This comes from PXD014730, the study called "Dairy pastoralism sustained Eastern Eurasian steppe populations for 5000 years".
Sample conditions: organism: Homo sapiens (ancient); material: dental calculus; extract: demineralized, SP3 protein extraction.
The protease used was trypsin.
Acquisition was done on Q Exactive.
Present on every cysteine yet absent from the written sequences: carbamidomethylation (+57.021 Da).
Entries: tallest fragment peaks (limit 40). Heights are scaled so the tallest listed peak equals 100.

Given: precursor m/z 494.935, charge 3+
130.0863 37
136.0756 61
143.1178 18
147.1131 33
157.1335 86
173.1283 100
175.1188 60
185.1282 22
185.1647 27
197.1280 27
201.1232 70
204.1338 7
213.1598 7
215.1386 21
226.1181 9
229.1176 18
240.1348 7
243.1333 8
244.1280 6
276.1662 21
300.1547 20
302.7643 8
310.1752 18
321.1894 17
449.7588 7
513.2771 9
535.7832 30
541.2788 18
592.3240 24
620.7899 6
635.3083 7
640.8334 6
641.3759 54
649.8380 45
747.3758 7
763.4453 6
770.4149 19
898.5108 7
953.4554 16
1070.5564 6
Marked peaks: 130.0863 [y1-NH3], 147.1131 [y1], 157.1335 [a2], 185.1282 [b2], 201.1232 [internal LD-CO], 204.1338 [y2], 229.1176 [internal LD], 244.1280 [internal DK], 300.1547 [b3], 321.1894 [y6²⁺], 449.7588 [y8²⁺], 535.7832 [y10²⁺], 592.3240 [y11²⁺], 640.8334 [y12-H2O²⁺], 641.3759 [y6], 649.8380 [y12²⁺], 770.4149 [y7], 898.5108 [y8], 1070.5564 [y10]
Proposed peptide: ALDLGDKEPRPSGK (prob. 0.99)
Modified residues: none | Molecular formula: C63H107N19O22 | Calculated mass: 1481.7838 Da | Matched intensity: 53% | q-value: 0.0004 | Neutral mass: 1481.783 Da | Stretches of unproven order: A1-L2, G5-D6, P9-S12